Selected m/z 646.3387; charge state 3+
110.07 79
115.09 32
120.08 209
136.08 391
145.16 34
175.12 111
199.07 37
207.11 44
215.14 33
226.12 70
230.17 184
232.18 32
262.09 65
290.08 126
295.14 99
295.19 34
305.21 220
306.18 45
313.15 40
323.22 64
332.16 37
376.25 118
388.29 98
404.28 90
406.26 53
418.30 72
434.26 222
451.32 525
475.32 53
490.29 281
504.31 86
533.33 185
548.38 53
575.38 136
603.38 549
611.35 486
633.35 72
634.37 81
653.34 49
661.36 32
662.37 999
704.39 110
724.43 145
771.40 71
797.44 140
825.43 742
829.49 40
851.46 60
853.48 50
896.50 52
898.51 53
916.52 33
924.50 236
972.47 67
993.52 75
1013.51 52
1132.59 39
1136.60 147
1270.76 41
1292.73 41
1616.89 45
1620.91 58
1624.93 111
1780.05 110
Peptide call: (+304.21)-EVEYVC(+57.02)ELC(+57.02)K(+304.21)
Estimated probability: 99%
Elemental formula: C72[13C]14H139N15[15N]4O26S2
Matched intensity: 55%
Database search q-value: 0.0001
From protein: LIM and cysteine-rich domains protein 1 (Lmcd1, Q8VEE1)
Precursor neutral mass: 1935.994 Da
Fragment assignments: 136.08 = Y immonium, 262.09 = C(+57.02)E-CO internal, 290.08 = C(+57.02)E internal, 305.21 = tag ion, 306.18 = y2++, 406.26 = a1, 434.26 = b1, 451.32 = y1, 533.33 = b2, 611.35 = y2, 634.37 = a3, 662.37 = b3, 724.43 = y3, 797.44 = a4, 825.43 = b4, 853.48 = y4, 896.50 = a5, 924.50 = b5, 1013.51 = y5

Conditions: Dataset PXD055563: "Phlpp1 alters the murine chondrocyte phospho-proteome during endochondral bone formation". Origin (species): Mus musculus. Recorded for this sample: material: chondrocytes; extract: total protein (unenriched); fraction: 08. Proteolytic enzyme: trypsin. Instrument | Orbitrap Fusion Lumos.